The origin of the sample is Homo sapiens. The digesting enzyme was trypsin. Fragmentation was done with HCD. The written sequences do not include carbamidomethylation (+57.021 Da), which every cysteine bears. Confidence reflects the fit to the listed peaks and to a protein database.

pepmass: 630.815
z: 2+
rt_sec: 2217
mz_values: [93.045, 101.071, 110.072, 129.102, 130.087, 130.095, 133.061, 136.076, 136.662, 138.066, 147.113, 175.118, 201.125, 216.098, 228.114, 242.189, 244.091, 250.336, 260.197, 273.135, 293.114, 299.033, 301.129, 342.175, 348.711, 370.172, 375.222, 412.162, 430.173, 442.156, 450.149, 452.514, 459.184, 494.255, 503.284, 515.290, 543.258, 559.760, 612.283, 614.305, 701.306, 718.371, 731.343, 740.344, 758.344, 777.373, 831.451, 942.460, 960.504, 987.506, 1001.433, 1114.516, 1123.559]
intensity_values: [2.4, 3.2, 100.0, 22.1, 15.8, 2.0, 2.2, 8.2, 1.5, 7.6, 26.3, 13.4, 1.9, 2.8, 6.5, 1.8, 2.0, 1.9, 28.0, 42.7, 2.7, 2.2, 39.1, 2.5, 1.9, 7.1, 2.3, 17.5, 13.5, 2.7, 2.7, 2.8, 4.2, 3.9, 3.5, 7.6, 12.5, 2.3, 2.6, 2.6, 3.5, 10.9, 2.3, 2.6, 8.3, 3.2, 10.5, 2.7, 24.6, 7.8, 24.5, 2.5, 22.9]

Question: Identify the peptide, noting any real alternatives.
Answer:
  HYEISQQDIK - very high

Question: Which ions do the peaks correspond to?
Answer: 110.072 = immonium H | 273.135 = a2 | 301.129 = b2 | 260.197 = y2 | 147.113 = y1 | 960.504 = y8 | 1001.433 = b8 | 1123.559 = y9 | 129.102 = y1-H2O | 412.162 = b3-H2O | 130.087 = y1-NH3 | 430.173 = b3 | 543.258 = b4 | 718.371 = y6 | 831.451 = y7 | 758.344 = b6 | 136.076 = immonium Y | 459.184 = internal SQQD | 503.284 = y4 | 101.071 = immonium Q | 216.098 = internal SQ | 293.114 = internal YE | 614.305 = y5-NH3 | 612.283 = b5-H2O | 740.344 = b6-H2O | 1114.516 = b9 | 375.222 = y3 | 244.091 = internal QD | 201.125 = internal IS

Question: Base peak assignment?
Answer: m/z 110.072 is labelled immonium H, which refers to the immonium ion of histidine.

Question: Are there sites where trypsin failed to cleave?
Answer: No missed sites.

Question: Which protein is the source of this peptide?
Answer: Son of sevenless homolog 2 (SOS2, Q07890), residues 154 to 163.